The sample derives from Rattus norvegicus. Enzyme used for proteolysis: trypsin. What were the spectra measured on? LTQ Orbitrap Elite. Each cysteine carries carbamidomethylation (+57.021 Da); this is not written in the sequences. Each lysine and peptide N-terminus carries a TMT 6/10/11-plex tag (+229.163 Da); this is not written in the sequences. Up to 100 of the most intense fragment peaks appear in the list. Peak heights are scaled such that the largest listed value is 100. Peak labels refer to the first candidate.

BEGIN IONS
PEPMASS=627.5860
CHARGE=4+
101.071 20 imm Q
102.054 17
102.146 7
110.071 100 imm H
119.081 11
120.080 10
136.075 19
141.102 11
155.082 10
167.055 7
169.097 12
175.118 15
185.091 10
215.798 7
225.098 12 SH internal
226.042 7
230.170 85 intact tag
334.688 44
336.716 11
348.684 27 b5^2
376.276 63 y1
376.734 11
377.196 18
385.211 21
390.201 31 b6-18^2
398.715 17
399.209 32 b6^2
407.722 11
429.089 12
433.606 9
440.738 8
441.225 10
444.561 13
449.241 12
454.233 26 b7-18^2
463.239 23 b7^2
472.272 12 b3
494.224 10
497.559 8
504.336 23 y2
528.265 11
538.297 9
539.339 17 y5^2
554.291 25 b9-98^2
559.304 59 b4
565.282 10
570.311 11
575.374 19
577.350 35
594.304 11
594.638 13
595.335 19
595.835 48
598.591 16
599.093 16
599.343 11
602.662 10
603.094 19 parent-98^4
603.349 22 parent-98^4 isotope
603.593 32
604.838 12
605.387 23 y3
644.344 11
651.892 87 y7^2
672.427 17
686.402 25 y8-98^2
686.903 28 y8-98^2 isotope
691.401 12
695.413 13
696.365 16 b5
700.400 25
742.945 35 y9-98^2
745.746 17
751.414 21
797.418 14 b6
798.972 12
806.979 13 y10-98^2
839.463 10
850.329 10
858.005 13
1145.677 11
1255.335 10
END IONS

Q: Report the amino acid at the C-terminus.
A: Residue: lysine (K).

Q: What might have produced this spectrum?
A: QGGSHTQIS[+79.9663]PQKDTQK
ID confidence: 99%

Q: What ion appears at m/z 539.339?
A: The ion at m/z 539.339 is y5^2, corresponding to the last 5 residues (KDTQK), charge 2+.

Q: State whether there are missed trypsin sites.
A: 1, on the C-terminal side of K12.

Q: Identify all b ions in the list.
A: b3, b4, b5, b6 and b7.